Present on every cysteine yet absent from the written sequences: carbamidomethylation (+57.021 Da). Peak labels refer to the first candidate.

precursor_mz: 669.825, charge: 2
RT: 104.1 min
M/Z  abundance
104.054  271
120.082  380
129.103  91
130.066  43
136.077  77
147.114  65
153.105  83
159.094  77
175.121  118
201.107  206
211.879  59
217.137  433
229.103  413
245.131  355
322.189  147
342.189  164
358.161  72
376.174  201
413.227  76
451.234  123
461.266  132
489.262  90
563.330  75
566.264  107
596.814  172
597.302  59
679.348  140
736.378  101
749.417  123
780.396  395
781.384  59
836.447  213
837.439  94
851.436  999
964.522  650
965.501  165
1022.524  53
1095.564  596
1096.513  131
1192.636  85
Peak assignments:
120.08 → imm(F)
159.09 → imm(W)
175.12 → y1
563.33 → y4
749.42 → y5
836.45 → y6
1022.52 → y7
Suggested sequence: DSNWSWFQLR
Certainty: probable
Also possible: none in contention
Calculated mass: 1337.6153 Da
Protein: ADP-ribosylation factor GTPase-activating protein 3 (ARFGAP3, Q9NP61)
Location: 68-77
Protein's organism: Homo sapiens
Residues the ladder does not order: D1-N3, F7-L9

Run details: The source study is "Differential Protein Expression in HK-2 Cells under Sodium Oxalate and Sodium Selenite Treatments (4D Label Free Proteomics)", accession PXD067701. The sample originates from Homo sapiens. Sample conditions: strain: HK-2; material: cells. Proteolytic enzyme: trypsin. MS/MS on Q Exactive, fragmentation by HCD.